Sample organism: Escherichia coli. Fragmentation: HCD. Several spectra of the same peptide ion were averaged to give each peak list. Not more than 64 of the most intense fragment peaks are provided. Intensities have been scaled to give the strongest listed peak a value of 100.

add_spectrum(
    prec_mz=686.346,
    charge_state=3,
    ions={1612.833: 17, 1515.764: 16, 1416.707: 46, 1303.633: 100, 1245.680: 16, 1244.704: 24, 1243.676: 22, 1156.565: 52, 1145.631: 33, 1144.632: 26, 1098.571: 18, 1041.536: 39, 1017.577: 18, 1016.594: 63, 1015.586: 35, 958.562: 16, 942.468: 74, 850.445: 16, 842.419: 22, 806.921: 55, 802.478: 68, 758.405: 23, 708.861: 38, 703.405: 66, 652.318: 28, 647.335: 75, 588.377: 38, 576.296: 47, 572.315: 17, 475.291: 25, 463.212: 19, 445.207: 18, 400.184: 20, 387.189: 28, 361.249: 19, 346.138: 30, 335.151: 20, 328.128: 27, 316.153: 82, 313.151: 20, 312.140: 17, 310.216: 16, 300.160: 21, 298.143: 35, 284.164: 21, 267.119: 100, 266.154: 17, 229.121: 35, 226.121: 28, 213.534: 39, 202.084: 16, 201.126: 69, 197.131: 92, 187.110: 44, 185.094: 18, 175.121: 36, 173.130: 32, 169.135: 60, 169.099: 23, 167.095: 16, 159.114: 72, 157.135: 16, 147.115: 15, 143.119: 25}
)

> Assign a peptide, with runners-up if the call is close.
{"VSGNSPVIFDVTH[Carbamidomethyl]ALQC[Carbamidomethyl]R": "near certain, 99%"}

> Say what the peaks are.
159.11 a2 | 169.10 b2-H2O | 175.12 y1 | 187.11 b2 | 226.12 b3-H2O | 266.15 internal SPV-H2O | 284.16 internal SPV | 298.14 internal DVT-H2O | 310.22 internal PVI | 316.15 internal DVT | 335.15 y2 | 346.14 internal SGNS | 445.21 b5 | 463.21 y3 | 572.32 internal PVIFD | 576.30 y4 | 647.34 y5 | 652.32 y10^2 | 708.86 y11^2 | 758.41 y12^2 | 806.92 y13^2 | 850.45 y14^2 | 942.47 y7 | 1041.54 y8 | 1098.57 b11-NH3 | 1156.57 y9 | 1303.63 y10 | 1416.71 y11 | 1515.76 y12 | 1612.83 y13